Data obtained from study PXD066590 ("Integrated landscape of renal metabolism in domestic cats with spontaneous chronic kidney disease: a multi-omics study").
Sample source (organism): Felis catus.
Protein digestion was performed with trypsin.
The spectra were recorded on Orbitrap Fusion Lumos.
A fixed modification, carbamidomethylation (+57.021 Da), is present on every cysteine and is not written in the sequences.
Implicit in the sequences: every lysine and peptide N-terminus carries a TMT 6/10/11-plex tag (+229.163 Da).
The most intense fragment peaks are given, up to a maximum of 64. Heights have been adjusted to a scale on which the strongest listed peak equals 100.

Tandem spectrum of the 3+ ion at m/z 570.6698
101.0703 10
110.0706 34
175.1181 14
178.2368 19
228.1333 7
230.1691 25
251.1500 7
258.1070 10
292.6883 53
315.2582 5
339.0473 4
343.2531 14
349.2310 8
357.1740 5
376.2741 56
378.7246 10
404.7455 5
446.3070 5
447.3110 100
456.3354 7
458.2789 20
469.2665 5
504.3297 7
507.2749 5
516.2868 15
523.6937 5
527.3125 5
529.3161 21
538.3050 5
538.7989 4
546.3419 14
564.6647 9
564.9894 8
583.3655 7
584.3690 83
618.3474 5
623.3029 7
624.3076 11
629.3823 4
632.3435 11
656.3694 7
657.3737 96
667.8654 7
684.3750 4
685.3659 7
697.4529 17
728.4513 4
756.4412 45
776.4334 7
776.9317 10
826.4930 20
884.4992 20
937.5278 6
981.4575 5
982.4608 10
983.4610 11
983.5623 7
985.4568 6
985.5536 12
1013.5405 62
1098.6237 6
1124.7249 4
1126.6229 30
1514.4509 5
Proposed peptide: LDAQVQELHAK, near certain, 99%
Monoisotopic mass: 1708.9878 Da | Precursor error: -0.1 ppm | Observed mass: 1708.988 Da
Identified fragments:
101.0703,Imm-Q
110.0706,Imm-H
228.1333,internal QV
230.1691,whole tag
251.1500,internal LH
258.1070,internal QE
292.6883,y3^2+
315.2582,a1
343.2531,b1
349.2310,y4^2+
357.1740,internal VQE
376.2741,y1
404.7455,y5-H2O^2+
447.3110,y2
458.2789,b2
469.2665,y6-NH3^2+
527.3125,y7^2+
529.3161,b3
564.6647,p-H2O^3+
564.9894,p-NH3^3+
584.3690,y3
618.3474,y9-NH3^2+
629.3823,a4
632.3435,b9^2+
657.3737,b4
667.8654,b10^2+
684.3750,y10^2+
697.4529,y4
728.4513,a5
756.4412,b5
826.4930,y5
884.4992,b6
937.5278,y6-NH3
985.5536,a7
1013.5405,b7
1098.6237,a8
1126.6229,b8